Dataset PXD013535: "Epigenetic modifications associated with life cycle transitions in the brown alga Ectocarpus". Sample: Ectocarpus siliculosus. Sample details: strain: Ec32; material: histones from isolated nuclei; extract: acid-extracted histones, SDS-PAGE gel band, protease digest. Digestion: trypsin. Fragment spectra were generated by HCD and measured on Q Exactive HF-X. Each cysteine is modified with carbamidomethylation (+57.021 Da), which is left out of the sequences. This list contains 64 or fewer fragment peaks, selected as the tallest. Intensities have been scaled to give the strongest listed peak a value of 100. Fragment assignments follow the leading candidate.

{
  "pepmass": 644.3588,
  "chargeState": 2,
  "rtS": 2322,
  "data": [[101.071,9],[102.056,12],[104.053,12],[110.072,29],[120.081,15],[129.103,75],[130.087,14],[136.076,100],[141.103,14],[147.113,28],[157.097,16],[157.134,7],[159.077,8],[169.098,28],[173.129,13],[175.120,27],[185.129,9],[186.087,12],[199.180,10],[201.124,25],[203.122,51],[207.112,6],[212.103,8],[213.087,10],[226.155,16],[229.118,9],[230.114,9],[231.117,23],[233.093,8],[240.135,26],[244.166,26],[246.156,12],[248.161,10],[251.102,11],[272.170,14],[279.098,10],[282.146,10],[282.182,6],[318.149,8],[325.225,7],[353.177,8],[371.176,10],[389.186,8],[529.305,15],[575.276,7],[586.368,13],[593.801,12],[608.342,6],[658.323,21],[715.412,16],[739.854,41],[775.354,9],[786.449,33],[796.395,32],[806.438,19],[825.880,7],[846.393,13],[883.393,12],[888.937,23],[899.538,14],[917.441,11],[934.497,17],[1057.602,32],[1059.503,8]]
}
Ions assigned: {"y1": 175.120, "y2": 272.170, "y5": 586.368, "y6": 715.412, "y7": 786.449, "y8": 899.538, "y10": 1057.602, "y10^2+": 529.305, "b2": 231.117, "b3": 318.149, "b4": 389.186, "b4-18": 371.176, "a2": 203.122, "VKP internal": 325.225, "E immonium": 102.056, "M immonium": 104.053}
Sequences that fit: {"MVSALAESVKPR": 0.99}
Mods: none; Elemental formula: C55H98N16O17S; Calculated monoisotopic mass: 1286.7017 Da; Explained intensity: 26%; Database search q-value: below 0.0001; From protein: Chalcone Isomerase (CHI, D7FP06); Organism: Ectocarpus siliculosus